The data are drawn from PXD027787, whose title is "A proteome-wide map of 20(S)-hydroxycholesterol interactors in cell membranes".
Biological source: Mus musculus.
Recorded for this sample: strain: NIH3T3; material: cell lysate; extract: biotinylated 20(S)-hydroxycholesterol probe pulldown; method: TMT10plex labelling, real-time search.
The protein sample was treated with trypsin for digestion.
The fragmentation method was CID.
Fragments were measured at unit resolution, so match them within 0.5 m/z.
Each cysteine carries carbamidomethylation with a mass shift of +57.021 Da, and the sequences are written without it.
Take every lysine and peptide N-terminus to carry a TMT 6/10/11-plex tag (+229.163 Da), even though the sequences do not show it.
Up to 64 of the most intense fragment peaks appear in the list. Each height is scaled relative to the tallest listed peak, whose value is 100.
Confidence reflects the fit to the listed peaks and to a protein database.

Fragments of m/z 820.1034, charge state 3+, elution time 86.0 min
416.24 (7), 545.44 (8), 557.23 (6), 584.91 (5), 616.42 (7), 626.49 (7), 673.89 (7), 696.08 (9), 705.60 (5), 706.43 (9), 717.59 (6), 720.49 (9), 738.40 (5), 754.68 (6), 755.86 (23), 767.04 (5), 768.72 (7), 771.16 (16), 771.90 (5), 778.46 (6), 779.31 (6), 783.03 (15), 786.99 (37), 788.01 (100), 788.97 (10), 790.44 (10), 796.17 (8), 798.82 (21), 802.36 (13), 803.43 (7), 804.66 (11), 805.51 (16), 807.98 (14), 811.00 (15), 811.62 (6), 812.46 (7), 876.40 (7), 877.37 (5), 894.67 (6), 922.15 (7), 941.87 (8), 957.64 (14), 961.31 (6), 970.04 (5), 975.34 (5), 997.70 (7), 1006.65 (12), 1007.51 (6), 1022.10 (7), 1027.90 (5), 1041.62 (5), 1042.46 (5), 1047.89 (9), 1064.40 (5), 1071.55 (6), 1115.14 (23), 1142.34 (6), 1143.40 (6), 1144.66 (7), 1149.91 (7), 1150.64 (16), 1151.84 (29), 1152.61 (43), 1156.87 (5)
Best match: SVEAGGSTEGKYEEEAK
Estimated probability: 99%
Other contenders: none
Modified residues: only the fixed ones; Calculated mass: 2457.2843 Da; Precursor mass error: +1.6 ppm; Intensity explained: 13%; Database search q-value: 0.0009; Organism: Mus musculus
Peak identities: 706.43 is y8^2 | 771.16 is y9^2 | 922.15 is y13^2 | 957.64 is y14^2 | 1022.10 is y15^2 | 1071.55 is y16^2 | 416.24 is b2 | 545.44 is b3 | 616.42 is b4 | 1006.65 is b15^2